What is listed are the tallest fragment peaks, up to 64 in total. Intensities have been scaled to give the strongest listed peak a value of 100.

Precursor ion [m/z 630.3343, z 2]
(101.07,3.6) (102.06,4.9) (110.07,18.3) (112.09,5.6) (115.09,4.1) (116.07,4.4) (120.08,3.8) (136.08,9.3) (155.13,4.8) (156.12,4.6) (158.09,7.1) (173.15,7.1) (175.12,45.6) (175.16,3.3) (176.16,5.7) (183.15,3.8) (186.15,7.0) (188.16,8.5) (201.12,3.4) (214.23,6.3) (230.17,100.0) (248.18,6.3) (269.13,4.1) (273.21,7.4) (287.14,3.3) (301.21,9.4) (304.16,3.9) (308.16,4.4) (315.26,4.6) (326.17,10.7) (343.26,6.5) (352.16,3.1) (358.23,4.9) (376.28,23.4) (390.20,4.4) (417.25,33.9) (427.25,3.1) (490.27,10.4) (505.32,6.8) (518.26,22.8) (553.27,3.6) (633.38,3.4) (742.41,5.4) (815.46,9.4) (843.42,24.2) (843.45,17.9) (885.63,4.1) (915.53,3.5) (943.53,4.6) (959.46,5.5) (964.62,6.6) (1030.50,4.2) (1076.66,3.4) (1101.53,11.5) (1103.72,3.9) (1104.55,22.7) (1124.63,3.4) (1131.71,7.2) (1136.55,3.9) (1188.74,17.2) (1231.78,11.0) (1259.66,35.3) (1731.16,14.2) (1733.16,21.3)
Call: (+229.16)-AGC(+57.02)PLDLER (prob. 99%)
Formula: C50[13C]4H91N14[15N]O17S
Monoisotopic mass: 1258.6543 Da
Explained intensity: 50%
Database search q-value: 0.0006
Species: Homo sapiens
Observed mass: 1258.654 Da
Interpreted peaks:
(101.07,3.6)[unknown] (102.06,4.9)[imm(E)] (110.07,18.3)[unknown] (112.09,5.6)[imm(R-NH3)] (115.09,4.1)[unknown] (116.07,4.4)[unknown] (120.08,3.8)[unknown] (136.08,9.3)[unknown] (155.13,4.8)[unknown] (156.12,4.6)[unknown] (158.09,7.1)[y1-NH3] (173.15,7.1)[unknown] (175.12,45.6)[y1] (175.16,3.3)[unknown] (176.16,5.7)[unknown] (183.15,3.8)[unknown] (186.15,7.0)[unknown] (188.16,8.5)[unknown] (201.12,3.4)[unknown] (214.23,6.3)[unknown] (230.17,100.0)[whole tag] (248.18,6.3)[unknown] (269.13,4.1)[unknown] (273.21,7.4)[a1] (287.14,3.3)[y2-NH3] (301.21,9.4)[b1] (304.16,3.9)[y2] (308.16,4.4)[unknown] (315.26,4.6)[unknown] (326.17,10.7)[int. PLD] (343.26,6.5)[unknown] (352.16,3.1)[unknown] (358.23,4.9)[b2] (376.28,23.4)[unknown] (390.20,4.4)[unknown] (417.25,33.9)[y3] (427.25,3.1)[unknown] (490.27,10.4)[a3] (505.32,6.8)[unknown] (518.26,22.8)[b3] (553.27,3.6)[unknown] (633.38,3.4)[unknown] (742.41,5.4)[y6] (815.46,9.4)[unknown] (843.42,24.2)[b6] (843.45,17.9)[unknown] (885.63,4.1)[unknown] (915.53,3.5)[unknown] (943.53,4.6)[unknown] (959.46,5.5)[y8] (964.62,6.6)[unknown] (1030.50,4.2)[unknown] (1076.66,3.4)[unknown] (1101.53,11.5)[unknown] (1103.72,3.9)[unknown] (1104.55,22.7)[unknown] (1124.63,3.4)[unknown] (1131.71,7.2)[unknown] (1136.55,3.9)[unknown] (1188.74,17.2)[unknown] (1231.78,11.0)[unknown] (1259.66,35.3)[prec] (1731.16,14.2)[unknown] (1733.16,21.3)[unknown]

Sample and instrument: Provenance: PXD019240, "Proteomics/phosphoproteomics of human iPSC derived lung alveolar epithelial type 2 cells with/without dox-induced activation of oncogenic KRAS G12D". The sample is from Homo sapiens. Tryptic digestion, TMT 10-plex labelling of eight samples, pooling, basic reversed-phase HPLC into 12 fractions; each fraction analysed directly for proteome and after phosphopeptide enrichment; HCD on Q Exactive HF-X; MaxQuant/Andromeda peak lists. Experimental condition: strain: iPSC line with NKX2-1 GFP and SFTPC tdTomato reporters; material: iPSC-derived alveolar epithelial type 2 cells; genotype: doxycycline-inducible KRAS G12D in AAVS1; extract: whole proteome; tmt mix: doxycycline vs vehicle. enzyme=trypsin. The mass spectrometer was Q Exactive HF-X. Note that fragments of known charge are reported as if singly charged.